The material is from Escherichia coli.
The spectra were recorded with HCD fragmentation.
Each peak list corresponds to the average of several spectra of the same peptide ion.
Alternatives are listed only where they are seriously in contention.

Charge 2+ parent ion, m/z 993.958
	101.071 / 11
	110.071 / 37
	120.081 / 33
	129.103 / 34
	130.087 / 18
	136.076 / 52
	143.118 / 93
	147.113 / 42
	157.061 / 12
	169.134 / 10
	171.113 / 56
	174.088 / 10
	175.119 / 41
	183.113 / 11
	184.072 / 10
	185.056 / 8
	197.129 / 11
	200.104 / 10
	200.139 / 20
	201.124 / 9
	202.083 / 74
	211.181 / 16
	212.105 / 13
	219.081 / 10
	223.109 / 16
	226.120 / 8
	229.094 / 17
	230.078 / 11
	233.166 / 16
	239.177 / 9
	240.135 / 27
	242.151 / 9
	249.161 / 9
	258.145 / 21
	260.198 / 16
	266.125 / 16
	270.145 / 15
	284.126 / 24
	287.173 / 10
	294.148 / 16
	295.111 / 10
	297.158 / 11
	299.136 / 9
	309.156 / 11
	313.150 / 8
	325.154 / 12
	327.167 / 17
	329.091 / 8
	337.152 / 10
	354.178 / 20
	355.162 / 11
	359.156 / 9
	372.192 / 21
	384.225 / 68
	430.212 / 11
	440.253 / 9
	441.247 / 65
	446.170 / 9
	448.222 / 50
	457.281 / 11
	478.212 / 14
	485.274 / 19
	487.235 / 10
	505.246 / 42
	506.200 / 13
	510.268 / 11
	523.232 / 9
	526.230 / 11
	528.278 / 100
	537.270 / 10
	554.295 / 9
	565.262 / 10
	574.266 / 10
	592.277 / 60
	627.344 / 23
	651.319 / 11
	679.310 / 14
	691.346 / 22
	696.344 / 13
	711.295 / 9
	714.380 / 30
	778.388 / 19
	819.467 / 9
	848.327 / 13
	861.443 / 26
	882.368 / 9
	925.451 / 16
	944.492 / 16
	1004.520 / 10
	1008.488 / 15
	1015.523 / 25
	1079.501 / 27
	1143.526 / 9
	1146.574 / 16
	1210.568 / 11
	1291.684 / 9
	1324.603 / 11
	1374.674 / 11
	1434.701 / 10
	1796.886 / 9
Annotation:
y1 147.11
y2 294.15
y4 448.22
y5 505.25
y6 592.28
y7 691.35
y8 778.39
y9 925.45
y11 1143.53
b2 171.11
b3 258.15
b4 372.19
b5 485.27
y1-18 129.10
y1-17 130.09
y3-64 287.17
y4-64 384.23
y4-18 430.21
y5-64 441.25
y6-64 528.28
y6-18 574.27
y7-64 627.34
y8-64 714.38
y9-64 861.44
y10-64 1008.49
y12-64 1210.57
y13-64 1324.60
b3-18 240.14
b4-18 354.18
b4-17 355.16
a2 143.12
a5 457.28
internal-GPG 212.11
internal-SGPG 299.14
Imm-F 120.08
Match: GISNLNNMAM[Oxidation]FSVSGPGM[Oxidation]K
Confidence: fairly confident
Competing matches: GISNLNNM[Oxidation]AMFSVSGPGM[Oxidation]K (doubtful)
The fragments leave the site open.
Chemical formula: C82H135N23O28S3 | Matched intensity: 53% | Protein: Bifunctional aspartokinase/homoserine dehydrogenase 1 (thrA, P00561) | Protein positions: 308-326 | Organism: Escherichia coli | Order not fixed by the main ion series: G1-I2, N6-M8, A9-M10, P16-G17